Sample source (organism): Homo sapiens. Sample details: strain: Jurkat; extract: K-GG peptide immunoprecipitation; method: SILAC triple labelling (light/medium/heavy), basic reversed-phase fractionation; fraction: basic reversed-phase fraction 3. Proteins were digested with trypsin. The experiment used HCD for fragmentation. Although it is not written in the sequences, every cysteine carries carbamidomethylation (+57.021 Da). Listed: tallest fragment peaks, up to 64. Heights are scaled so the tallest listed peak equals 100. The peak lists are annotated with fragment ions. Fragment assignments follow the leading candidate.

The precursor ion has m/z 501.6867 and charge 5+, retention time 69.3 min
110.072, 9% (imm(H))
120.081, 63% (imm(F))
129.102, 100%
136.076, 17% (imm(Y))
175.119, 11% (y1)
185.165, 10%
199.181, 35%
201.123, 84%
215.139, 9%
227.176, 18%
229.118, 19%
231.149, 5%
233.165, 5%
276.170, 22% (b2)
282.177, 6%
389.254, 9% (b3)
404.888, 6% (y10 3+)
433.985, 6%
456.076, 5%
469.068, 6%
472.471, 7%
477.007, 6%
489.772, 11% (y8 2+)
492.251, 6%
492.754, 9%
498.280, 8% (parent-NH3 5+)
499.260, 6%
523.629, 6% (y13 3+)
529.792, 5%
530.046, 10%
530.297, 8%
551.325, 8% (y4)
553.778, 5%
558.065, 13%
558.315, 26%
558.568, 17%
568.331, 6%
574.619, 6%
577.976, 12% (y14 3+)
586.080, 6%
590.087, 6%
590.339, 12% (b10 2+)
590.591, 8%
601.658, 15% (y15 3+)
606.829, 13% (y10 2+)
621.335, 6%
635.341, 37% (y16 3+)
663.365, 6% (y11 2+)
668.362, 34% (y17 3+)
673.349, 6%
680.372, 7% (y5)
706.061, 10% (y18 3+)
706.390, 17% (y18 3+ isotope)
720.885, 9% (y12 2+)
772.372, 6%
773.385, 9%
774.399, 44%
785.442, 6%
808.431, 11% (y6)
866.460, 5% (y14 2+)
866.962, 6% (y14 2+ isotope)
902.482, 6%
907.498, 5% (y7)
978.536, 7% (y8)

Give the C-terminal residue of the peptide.
It is arginine (R).

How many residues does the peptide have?
It contains 21 residues.

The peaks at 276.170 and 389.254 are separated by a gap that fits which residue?
The difference is 113.084, which corresponds to leucine or isoleucine (L/I), residue mass 113.084.

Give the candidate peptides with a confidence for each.
  FKIIVTAYKDLPHAVQETFKR (99%)